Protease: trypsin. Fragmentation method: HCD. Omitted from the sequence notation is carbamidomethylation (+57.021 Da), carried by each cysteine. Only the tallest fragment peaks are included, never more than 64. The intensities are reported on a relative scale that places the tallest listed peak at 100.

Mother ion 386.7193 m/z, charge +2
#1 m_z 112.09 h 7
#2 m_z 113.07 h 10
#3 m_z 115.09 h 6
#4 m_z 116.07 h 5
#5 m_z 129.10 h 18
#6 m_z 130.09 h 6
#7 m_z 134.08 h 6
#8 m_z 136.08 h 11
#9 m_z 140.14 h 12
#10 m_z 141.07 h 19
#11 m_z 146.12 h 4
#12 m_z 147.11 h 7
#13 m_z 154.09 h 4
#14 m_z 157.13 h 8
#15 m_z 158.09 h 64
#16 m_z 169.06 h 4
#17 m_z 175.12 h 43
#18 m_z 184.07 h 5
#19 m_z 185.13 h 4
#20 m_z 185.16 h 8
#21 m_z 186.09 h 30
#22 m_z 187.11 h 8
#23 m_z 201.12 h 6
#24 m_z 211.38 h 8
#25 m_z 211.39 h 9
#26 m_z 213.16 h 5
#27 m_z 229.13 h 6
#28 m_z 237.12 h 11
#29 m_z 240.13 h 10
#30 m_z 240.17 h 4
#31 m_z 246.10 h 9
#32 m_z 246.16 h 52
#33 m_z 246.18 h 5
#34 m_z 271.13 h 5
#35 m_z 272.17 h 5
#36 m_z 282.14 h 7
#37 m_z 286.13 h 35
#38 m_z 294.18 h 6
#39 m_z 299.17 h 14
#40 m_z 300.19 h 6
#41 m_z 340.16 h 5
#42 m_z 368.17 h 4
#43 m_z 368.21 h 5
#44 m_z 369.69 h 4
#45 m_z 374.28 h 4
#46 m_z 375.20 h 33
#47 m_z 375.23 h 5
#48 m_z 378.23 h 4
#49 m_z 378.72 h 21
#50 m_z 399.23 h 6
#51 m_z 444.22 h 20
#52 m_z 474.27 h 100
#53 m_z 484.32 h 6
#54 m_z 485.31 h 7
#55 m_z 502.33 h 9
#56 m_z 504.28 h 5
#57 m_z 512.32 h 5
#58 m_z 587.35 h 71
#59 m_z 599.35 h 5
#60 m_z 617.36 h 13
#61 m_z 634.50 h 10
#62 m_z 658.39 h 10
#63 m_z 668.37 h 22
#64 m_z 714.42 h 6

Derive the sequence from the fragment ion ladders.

A precursor at m/z 386.7193 with charge 2+ means a neutral mass of 771.424 Da.

y series, reading in from the C-terminus, initial value water plus a proton (19.018):
y1 175.12: +156.10 = R
y2 246.16: +71.04 = A
y3 375.20: +129.04 = E
y4 474.27: +99.07 = V
y5 587.35: +113.08 = L/I
y6 658.39: +71.04 = A
What remains between the final y ion and the whole peptide (MH+)? 114.04 = N

b ions: N-terminus first, starting mass one proton (1.007):
b2 186.09: +185.08 = a gap, perhaps A + N, or G + Q
b3 299.17: +113.08 = L/I

Peptide matched to the spectrum: NAIVEAR, computed mass 771.424 Da. Caveat: nothing in these steps tells L from I.

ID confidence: very high
Marked peaks: y1 +R 175.12, y2 +A 246.16, y3 +E 375.20, y4 +V 474.27, y5 +I 587.35, y5^2+ 294.18, y6 +A 658.39, b2 +NA 186.09, b3 +I 299.17, y2-17 229.13, b2-17 169.06, b3-17 282.14, a2 158.09, AI-28 internal 157.13, AI internal 185.13, IV-28 internal 185.16, IV internal 213.16, immonium R-17 112.09